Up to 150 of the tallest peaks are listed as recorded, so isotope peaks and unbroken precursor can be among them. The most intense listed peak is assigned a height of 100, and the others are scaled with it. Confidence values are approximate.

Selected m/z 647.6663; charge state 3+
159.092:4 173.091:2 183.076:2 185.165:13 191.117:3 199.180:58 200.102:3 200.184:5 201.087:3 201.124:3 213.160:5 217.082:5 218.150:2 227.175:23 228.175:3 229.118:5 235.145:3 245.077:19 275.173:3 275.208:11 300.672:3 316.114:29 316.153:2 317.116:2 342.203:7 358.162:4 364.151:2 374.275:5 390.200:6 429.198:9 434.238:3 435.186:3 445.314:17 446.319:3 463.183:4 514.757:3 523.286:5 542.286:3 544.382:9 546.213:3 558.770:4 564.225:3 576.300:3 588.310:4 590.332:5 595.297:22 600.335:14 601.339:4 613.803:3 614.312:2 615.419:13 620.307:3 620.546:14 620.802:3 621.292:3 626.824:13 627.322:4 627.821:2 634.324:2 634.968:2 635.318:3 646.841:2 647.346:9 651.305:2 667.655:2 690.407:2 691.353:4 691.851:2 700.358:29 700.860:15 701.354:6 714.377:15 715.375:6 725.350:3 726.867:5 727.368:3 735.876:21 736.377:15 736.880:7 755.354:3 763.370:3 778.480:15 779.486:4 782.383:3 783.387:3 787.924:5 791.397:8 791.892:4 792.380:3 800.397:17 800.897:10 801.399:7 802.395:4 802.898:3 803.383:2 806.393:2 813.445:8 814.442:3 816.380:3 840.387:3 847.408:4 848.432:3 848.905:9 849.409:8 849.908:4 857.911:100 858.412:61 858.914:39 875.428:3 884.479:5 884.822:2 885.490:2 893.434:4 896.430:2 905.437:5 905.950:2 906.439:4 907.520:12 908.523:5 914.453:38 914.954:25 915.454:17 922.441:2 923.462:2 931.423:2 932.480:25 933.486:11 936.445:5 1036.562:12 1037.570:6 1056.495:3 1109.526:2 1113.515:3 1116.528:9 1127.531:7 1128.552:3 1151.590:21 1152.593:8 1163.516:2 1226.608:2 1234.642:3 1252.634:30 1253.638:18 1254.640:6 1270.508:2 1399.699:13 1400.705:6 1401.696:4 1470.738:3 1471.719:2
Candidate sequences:
1. ILDEAFTDEEYAVAVKK: confident, 99%
Formula: C88H137N19O30; Calculated mass: 1939.9779 Da; Precursor error: -0.4 ppm; Share of listed intensity explained: 72%; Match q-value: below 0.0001; Source protein: ABC transporter, substrate-binding protein, family 3 (CLOSTASPAR_04848, C0D6F1); Protein's organism: [Clostridium] asparagiforme; Observed mass: 1939.977 Da; Order not fixed by the main ion series: none
Peak labels: 857.911 (y15²⁺), 858.412 (y15²⁺ 13C), 199.180 (a2), 858.914 (y15²⁺ 13C2), 914.453 (y16²⁺), 1252.634 (y11), 700.358 (y12²⁺), 316.114 (int(DEA)), 914.954 (y16²⁺ 13C), 227.175 (b2), 735.876 (y13²⁺), 1151.590 (y10), 245.077 (int(DE)), 1253.638 (y11 13C), 445.314 (y4), 915.454 (y16²⁺ 13C2), 800.397 (y14²⁺), 736.377 (y13²⁺ 13C), 778.480 (y7), 700.860 (y12²⁺ 13C), 626.824 (y11²⁺), 1399.699 (y12), 615.419 (y6), 1036.562 (y9), 907.520 (y8), 275.208 (y2), 800.897 (y14²⁺ 13C), 848.905 (y15-H2O²⁺), 544.382 (y5), 429.198 (int(LDEA)), 1152.593 (y10 13C), 791.397 (y14-H2O²⁺), 849.409 (y15-H2O²⁺ 13C), 736.880 (y13²⁺ 13C2), 801.399 (y14²⁺ 13C2), 342.203 (b3), 1400.705 (y12 13C), 1037.570 (y9 13C), 1254.640 (y11 13C2), 374.275 (y3), 908.523 (y8 13C), 905.437 (b8), 229.118 (int(LD)), 217.082 (int(TD)), 726.867 (y13-H2O²⁺), 200.184 (a2 13C), 627.322 (y11²⁺ 13C), 779.486 (y7 13C), 906.439 (b8 13C), 463.183 (int(DEAF)), 849.908 (y15-H2O²⁺ 13C2), 691.353 (y12-H2O²⁺), 1401.696 (y12 13C2), 358.162 (int(LDE)), 791.892 (y14-H2O²⁺ 13C), 1470.738 (y13), 576.300 (y10²⁺), 446.319 (y4 13C), 542.286 (b5), 201.124 (int(LD-CO)), 201.087 (int(EA)), 435.186 (int(AFTD)), 727.368 (y13-H2O²⁺ 13C), 1234.642 (y11-H2O), 691.851 (y12-H2O²⁺ 13C), 173.091 (int(EA-CO)), 183.076 (int(EA-H2O)), 627.821 (y11²⁺ 13C2), 905.950 (y16-NH3²⁺), 317.116 (int(DEA) 13C), 1163.516 (b10), 364.151 (int(FTD))

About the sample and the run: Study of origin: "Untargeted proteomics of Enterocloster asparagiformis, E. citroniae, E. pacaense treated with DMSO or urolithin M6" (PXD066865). Experimental condition: material: cell lysate; treatment: vehicle (DMSO); time: 4 h. enzyme=trypsin. Run on Orbitrap Fusion.